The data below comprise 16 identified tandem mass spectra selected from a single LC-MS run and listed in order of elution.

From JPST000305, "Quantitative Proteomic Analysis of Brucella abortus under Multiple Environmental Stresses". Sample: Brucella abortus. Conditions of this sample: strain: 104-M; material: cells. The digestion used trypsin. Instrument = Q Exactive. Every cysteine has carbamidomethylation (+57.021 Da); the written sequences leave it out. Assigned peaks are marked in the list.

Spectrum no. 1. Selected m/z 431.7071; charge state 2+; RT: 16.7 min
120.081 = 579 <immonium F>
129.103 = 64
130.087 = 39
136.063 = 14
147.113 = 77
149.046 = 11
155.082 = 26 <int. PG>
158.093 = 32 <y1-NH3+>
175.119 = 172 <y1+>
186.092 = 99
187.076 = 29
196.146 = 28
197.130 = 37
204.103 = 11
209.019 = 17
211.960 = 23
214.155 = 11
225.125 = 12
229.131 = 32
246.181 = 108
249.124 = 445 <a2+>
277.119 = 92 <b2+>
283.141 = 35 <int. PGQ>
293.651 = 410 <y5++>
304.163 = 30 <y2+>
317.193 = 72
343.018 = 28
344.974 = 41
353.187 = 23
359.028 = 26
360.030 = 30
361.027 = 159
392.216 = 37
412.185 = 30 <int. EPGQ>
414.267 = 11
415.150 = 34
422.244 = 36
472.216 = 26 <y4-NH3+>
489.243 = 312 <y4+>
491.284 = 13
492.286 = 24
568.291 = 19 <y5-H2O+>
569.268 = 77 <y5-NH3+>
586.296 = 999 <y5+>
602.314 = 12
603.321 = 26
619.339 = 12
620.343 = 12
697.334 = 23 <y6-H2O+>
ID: FEPGQER (strong)
Calculated mass: 861.3981 Da
Order not fixed by the main ion series: F1-E2, G4-Q5

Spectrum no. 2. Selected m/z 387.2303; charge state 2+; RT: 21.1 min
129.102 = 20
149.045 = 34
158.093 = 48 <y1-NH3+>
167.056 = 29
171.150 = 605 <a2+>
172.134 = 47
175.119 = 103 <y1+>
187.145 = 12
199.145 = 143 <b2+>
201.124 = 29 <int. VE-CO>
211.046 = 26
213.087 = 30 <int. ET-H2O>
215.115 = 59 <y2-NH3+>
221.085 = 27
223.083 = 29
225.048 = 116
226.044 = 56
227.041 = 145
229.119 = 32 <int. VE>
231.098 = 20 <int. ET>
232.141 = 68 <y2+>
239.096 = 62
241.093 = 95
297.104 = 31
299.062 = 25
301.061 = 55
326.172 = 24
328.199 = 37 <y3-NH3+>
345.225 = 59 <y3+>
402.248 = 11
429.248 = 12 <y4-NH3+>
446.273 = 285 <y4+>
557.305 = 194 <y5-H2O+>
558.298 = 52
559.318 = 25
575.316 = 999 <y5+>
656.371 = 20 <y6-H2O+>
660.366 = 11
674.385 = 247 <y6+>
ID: VVETLGR (very strong)
Calculated mass: 772.4443 Da
Order not fixed by the main ion series: none

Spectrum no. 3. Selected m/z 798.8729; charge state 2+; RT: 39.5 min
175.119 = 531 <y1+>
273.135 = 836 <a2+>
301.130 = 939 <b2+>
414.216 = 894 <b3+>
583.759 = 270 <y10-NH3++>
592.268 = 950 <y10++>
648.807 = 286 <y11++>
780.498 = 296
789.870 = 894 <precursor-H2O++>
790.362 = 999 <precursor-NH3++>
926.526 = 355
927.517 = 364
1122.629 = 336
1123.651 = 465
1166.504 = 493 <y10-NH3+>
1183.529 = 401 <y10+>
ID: NWLPAMHADDRDR (strong)
Calculated mass: 1595.7263 Da
Order not fixed by the main ion series: N1-W2, P4-D12

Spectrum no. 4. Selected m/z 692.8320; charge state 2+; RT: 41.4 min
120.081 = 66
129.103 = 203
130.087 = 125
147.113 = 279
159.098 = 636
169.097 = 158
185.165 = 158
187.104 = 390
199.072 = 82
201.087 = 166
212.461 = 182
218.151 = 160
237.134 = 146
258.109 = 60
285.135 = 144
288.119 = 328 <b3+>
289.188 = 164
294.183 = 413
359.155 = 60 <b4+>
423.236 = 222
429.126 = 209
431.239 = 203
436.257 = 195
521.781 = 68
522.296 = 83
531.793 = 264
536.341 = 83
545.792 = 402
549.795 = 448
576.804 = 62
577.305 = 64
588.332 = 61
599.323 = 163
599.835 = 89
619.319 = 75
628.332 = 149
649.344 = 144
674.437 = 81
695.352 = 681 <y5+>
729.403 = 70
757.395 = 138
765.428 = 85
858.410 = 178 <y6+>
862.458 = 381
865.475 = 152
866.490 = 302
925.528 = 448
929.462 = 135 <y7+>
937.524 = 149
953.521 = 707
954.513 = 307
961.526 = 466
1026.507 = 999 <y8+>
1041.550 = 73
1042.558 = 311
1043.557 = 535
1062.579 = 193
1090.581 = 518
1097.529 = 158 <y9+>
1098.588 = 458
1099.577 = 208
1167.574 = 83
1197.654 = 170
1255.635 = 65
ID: TGEAPAYPYYPR (strong)
Calculated mass: 1383.6459 Da
Order not fixed by the main ion series: T1-E3, P8-R12

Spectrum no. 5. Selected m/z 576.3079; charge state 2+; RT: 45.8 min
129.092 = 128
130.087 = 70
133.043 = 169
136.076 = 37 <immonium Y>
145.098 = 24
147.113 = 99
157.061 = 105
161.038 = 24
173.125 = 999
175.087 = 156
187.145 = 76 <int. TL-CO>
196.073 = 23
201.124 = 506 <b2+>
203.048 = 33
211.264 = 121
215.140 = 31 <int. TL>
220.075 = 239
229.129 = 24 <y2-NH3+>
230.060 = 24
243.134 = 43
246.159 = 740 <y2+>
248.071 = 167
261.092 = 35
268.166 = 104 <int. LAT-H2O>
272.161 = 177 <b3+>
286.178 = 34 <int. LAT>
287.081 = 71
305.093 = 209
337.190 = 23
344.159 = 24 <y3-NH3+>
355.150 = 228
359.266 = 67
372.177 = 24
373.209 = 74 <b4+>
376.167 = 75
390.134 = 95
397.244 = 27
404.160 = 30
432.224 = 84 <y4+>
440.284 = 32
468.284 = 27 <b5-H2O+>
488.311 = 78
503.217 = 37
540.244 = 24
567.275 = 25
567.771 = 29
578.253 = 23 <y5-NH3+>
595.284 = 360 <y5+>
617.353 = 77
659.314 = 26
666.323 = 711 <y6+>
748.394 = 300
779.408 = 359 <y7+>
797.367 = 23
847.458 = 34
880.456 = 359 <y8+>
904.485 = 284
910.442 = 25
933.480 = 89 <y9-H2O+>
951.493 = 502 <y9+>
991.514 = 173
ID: SLATLAYADAR (very strong)
Calculated mass: 1150.5982 Da
Order not fixed by the main ion series: S1-L2, A8-D9, A10-R11

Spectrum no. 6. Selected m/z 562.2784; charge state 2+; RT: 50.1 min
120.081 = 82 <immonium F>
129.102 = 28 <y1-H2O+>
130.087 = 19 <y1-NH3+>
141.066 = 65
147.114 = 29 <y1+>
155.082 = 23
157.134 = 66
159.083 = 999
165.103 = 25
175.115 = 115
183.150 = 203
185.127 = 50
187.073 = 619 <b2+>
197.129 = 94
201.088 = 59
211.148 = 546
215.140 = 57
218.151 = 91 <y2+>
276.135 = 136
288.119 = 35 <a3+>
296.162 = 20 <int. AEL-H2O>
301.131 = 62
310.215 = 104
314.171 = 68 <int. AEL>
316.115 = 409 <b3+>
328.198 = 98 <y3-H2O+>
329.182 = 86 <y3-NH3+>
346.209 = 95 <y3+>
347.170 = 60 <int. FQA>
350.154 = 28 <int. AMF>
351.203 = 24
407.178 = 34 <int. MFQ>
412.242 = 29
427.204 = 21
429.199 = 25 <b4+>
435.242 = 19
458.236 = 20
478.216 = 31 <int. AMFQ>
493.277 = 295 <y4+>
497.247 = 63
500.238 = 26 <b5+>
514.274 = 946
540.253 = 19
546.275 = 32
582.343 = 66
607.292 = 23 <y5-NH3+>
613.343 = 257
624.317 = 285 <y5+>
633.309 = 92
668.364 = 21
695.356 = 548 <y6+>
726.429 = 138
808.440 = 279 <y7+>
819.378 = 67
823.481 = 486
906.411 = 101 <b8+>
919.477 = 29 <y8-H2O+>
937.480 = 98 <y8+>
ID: DAELAMFQAK (very strong)
Calculated mass: 1122.5379 Da
Order not fixed by the main ion series: D1-A2
Probable second peptide in the scan: GGWPLVPGNAR/2 at m/z 562.31, with b3+ 301.131, y5+ 514.274, y6+ 613.343, y7+ 726.429, y8+ 823.481

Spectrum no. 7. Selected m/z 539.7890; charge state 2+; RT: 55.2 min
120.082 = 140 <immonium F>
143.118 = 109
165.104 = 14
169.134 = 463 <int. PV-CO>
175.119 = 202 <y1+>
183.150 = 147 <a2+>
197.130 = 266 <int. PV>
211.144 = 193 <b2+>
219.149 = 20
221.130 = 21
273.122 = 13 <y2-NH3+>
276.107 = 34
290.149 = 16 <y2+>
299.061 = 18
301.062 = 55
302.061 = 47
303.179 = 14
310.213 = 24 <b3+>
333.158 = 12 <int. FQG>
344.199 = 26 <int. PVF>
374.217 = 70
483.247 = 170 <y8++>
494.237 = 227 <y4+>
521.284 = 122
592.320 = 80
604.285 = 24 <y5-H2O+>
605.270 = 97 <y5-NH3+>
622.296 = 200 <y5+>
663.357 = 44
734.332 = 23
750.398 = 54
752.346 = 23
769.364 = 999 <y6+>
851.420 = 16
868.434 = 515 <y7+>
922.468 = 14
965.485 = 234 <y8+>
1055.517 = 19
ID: LPVFQGFDR (very strong)
Calculated mass: 1077.5607 Da
Order not fixed by the main ion series: G6-F7

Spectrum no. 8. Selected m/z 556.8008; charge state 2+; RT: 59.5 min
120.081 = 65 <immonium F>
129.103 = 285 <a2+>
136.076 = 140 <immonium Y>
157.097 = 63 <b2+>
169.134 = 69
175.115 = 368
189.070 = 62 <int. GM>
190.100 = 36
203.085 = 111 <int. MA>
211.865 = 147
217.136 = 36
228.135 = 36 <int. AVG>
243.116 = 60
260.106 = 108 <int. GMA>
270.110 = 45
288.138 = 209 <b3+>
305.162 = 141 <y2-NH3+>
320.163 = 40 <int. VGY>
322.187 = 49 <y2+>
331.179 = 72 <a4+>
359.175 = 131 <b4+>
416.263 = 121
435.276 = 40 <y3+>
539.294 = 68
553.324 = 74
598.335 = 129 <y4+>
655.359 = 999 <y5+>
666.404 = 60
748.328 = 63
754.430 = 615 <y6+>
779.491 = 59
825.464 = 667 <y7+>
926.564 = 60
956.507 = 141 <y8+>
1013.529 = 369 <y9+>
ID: VGMAVGYIFR (very strong)
Calculated mass: 1111.5848 Da
Order not fixed by the main ion series: F9-R10

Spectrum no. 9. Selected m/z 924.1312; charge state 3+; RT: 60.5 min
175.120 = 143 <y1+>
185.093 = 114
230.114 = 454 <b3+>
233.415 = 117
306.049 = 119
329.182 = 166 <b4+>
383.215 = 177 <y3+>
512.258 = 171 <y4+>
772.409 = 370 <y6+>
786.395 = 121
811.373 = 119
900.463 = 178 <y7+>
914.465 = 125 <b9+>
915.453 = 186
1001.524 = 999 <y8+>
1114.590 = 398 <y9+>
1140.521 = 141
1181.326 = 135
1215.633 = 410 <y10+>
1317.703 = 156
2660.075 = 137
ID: SAAVLKDDNPEEANTTITQFIEAHR (strong)
Calculated mass: 2769.3570 Da
Order not fixed by the main ion series: S1-A3, L5-N9, P10-T15, F20-I21, A23-H24

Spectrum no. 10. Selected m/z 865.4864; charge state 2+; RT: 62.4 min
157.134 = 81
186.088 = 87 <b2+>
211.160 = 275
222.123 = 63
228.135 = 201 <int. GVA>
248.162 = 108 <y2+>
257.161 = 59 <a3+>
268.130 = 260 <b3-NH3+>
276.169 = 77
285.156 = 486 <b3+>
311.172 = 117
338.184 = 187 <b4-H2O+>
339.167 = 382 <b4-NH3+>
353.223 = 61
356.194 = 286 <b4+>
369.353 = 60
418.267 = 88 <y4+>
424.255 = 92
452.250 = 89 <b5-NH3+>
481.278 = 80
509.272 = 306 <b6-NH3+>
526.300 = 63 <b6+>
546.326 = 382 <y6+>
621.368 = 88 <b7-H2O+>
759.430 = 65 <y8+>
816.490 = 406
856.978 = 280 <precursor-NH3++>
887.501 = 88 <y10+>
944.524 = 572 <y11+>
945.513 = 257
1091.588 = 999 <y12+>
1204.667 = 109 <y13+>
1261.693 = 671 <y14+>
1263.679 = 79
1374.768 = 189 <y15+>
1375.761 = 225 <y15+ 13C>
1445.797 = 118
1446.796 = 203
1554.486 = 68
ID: QGVALGIFGAGNVGAAVTK (very strong)
Calculated mass: 1728.9523 Da
Order not fixed by the main ion series: Q1-G2, A10-G11, N12-V13, G14-A15, A16-V17, T18-K19

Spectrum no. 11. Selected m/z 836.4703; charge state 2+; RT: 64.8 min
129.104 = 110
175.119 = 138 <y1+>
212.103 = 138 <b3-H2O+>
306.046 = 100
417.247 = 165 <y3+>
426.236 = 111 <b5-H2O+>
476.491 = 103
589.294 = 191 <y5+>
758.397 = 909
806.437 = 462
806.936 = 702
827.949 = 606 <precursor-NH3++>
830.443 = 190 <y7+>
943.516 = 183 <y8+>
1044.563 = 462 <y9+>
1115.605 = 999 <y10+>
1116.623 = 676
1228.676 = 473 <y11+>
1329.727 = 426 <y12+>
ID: AASITIATLQIGDIER (very strong)
Calculated mass: 1670.9203 Da
Order not fixed by the main ion series: A1-I4, Q10-I11, G12-D13, I14-E15

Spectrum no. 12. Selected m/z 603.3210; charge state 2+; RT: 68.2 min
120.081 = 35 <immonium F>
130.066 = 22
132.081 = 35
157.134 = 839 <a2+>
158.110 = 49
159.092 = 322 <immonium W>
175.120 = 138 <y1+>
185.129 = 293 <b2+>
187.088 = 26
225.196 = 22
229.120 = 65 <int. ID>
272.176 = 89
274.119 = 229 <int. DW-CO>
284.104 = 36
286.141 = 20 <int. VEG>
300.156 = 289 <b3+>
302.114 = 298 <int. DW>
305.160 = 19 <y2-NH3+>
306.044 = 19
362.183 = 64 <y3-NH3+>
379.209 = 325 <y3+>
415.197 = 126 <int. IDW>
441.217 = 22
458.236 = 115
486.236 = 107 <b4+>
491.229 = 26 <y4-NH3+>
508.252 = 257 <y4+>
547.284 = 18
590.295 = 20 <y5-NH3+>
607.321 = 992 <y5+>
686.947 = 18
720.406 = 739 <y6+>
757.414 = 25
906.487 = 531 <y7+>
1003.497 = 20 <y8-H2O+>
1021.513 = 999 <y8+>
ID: AIDWIVEGFR (very strong)
Calculated mass: 1204.6241 Da
Order not fixed by the main ion series: A1-I2, G8-F9

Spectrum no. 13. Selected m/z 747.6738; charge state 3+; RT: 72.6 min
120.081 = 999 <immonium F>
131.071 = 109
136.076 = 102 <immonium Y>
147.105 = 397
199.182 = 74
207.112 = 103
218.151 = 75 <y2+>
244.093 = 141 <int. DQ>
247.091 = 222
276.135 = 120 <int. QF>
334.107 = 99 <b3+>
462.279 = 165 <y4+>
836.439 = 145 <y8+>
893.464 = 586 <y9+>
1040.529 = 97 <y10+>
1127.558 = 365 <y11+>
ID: MDSYVDQFQSFGGSMVMLAK (strong)
Calculated mass: 2239.9952 Da
Order not fixed by the main ion series: M1-S3, Y4-Q9, G13-V16, M17-L18, A19-K20

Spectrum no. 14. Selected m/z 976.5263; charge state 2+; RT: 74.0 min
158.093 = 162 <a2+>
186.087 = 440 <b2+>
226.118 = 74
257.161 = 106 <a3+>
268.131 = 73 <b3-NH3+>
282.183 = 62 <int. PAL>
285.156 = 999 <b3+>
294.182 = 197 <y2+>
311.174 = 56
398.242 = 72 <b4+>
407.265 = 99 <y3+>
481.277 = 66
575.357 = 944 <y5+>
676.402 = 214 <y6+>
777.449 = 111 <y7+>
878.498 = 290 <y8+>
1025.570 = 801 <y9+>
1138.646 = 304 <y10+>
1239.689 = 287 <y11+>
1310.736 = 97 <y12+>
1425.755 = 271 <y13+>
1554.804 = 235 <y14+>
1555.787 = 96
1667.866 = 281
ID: NAVLEDATLFTTTPALFK (very strong)
Calculated mass: 1951.0302 Da
Order not fixed by the main ion series: N1-A2, P14-A15, F17-K18

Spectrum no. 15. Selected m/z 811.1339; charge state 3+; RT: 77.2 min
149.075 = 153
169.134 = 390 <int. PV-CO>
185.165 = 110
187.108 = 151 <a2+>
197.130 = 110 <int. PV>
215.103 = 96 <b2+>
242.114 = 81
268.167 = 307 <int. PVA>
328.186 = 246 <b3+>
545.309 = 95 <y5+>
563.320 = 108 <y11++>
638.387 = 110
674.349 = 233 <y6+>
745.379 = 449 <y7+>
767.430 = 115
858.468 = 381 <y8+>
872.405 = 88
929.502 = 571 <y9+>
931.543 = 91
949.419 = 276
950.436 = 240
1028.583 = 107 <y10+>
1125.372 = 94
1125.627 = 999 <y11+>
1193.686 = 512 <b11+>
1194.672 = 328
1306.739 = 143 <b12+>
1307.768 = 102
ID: DVLVEKPIALDIPVALAEVEAAR (strong)
Calculated mass: 2430.3734 Da
Order not fixed by the main ion series: D1-V2, V4-D11, V19-R23

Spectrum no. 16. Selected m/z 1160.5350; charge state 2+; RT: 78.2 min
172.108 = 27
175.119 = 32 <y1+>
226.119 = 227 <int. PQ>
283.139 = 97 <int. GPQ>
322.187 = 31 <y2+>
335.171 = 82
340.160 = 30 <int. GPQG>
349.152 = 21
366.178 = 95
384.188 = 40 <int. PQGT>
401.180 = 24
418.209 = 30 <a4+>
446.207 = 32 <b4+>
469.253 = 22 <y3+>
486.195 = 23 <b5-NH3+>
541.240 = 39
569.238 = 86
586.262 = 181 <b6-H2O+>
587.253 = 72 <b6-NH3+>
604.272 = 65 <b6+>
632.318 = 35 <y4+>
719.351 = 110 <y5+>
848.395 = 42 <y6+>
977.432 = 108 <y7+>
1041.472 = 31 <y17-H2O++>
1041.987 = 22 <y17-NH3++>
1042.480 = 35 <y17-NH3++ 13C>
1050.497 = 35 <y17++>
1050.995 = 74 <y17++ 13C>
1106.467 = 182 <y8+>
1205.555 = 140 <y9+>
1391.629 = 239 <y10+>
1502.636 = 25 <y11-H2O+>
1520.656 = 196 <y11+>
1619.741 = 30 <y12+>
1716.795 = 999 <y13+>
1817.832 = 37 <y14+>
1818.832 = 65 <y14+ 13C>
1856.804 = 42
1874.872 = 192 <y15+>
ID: YGPQGTPVEWVEEESYFFR (very strong)
Calculated mass: 2319.0484 Da
Order not fixed by the main ion series: Y1-G2, P3-Q4